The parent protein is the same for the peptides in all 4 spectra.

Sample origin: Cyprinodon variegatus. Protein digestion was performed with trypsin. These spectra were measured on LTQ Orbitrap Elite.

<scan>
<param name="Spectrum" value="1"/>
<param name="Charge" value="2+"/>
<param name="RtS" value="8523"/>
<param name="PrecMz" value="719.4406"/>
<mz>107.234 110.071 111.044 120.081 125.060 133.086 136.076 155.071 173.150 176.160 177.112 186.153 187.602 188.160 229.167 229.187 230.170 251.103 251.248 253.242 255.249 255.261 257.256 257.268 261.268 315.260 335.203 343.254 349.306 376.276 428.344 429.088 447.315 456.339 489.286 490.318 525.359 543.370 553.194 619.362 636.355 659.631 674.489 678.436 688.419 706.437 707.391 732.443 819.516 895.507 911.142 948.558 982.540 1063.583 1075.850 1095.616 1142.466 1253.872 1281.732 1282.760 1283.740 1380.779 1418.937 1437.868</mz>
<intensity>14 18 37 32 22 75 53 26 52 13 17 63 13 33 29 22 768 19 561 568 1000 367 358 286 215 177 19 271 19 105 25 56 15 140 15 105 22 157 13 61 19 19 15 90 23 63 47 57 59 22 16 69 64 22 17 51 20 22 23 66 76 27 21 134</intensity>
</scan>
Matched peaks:
y1 +K(tmt) 376.276
y2 +N 490.318
y3 +E 619.362
y4 +L 732.443
y5 +Y 895.507
y6 +S 982.540
y7 +L 1095.616
b1 +(tmt)-L 343.254
b2 +L 456.339
b3 +S 543.370
b4 +Y 706.437
b5 +L 819.516
b6 +E 948.558
b3-H2O 525.359
b4-H2O 688.419
a1 315.260
a2 428.344
a4 678.436
precursor 1437.868
Y immonium 136.076
tag ion 230.170
Candidate sequences: {"(tmt)-LLSYLENK(tmt)": "99%"}

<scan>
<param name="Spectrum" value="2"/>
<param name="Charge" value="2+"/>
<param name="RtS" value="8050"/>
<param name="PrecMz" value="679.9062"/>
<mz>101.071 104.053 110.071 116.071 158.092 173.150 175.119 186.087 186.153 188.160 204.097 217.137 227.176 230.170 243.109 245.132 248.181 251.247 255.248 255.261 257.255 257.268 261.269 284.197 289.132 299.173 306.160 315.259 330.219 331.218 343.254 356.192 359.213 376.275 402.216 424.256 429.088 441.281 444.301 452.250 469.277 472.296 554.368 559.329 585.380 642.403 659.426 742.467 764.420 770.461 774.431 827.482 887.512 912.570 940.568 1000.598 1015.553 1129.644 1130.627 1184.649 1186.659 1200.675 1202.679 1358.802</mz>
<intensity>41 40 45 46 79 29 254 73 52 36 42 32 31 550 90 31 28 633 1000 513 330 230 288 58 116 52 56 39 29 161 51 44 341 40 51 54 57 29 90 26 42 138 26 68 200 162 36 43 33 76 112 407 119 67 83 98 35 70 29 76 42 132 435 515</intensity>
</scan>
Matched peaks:
y1 +R 175.119
y2 +M 306.160
y7 774.431
y8 +L 887.512
y9 +L 1000.598
b1 +(tmt)-E 359.213
b2 +L 472.296
b3 +L 585.380
b4 +G 642.403
b5 +Q 770.461
b6 +G 827.482
b7 +L 940.568
y1-NH3 158.092
y2-NH3 289.132
y3-NH3 402.216
a1 331.218
a2 444.301
a5 742.467
a7 912.570
precursor 1358.802
GQG internal 243.109
LLG internal 284.197
LGQ internal 299.173
LGQG internal 356.192
Q immonium 101.071
M immonium 104.053
tag ion 230.170
Candidate sequences: {"(tmt)-ELLGQGLLMR": "99%"}

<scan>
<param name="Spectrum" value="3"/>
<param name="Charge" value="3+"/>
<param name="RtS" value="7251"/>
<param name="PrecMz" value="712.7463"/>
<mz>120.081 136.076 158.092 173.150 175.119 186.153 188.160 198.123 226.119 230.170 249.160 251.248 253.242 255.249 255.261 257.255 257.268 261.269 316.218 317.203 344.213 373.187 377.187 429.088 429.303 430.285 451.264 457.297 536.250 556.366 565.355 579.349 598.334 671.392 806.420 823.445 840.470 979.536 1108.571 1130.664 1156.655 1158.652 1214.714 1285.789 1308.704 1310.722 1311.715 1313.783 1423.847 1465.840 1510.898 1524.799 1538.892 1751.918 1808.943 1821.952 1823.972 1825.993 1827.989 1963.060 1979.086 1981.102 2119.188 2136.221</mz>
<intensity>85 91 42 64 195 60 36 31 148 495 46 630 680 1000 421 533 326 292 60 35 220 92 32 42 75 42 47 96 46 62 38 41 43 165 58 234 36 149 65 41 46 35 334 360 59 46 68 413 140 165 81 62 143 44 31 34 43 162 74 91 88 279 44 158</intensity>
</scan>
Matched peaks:
y1 +R 175.119
y3 +YI 451.264
y4 +F 598.334
y6 +PQ 823.445
y8 +GV 979.536
y9 +E 1108.571
y10 +K(tmt) 1465.840
y12(2+) +VD 840.470
b1 +(tmt)-N 344.213
b2 +I 457.297
b3 +V 556.366
b4 +D 671.392
b6(2+) +K(tmt)E 579.349
b7 +G 1214.714
b8 +V 1313.783
b10 +PQ 1538.892
y1-NH3 158.092
y6-NH3 806.420
a1 316.218
a2 429.303
a8 1285.789
a10 1510.898
precursor 2136.221
PQF internal 373.187
PQFY internal 536.250
F immonium 120.081
Y immonium 136.076
tag ion 230.170
Candidate sequences: {"(tmt)-NIVDK(tmt)EGVPQFYIR": "99%"}

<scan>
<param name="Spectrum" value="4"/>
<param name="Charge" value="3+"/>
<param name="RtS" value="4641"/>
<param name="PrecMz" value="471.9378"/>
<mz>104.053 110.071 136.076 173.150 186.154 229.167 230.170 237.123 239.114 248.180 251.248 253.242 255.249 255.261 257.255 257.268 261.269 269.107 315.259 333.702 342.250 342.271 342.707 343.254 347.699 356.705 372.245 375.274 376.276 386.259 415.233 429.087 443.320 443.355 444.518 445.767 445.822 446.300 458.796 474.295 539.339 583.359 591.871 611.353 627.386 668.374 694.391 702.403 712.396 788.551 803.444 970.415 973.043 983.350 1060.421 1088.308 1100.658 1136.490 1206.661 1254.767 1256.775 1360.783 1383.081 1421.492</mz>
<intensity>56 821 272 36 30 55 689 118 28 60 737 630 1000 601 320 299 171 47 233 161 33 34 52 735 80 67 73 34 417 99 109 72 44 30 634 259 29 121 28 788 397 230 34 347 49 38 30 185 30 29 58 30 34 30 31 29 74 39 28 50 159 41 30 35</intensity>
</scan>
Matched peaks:
y1 +K(tmt) 376.276
y2 +Y 539.339
y3 +Y 702.403
y4 +T 803.444
b1 +(tmt)-I 343.254
b2 +M 474.295
b3 +H 611.353
b4 +T 712.396
b4(2+) 356.705
b4-H2O 694.391
b4-H2O(2+) 347.699
a1 315.259
a2 446.300
a3 583.359
HT internal 239.114
MH internal 269.107
M immonium 104.053
H immonium 110.071
Y immonium 136.076
tag ion 230.170
Candidate sequences: {"(tmt)-IMHTYYK(tmt)": "99%"}

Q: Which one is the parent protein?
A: Eukaryotic translation initiation factor 3 subunit C (EIF3C, A0A3Q2DS51).

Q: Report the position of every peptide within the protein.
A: NIVDKEGVPQFYIR (94-107), LLSYLENK (487-494), IMHTYYK (508-514), ELLGQGLLMR (644-653).

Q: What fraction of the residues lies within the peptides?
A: 39 out of 927 residues (4%).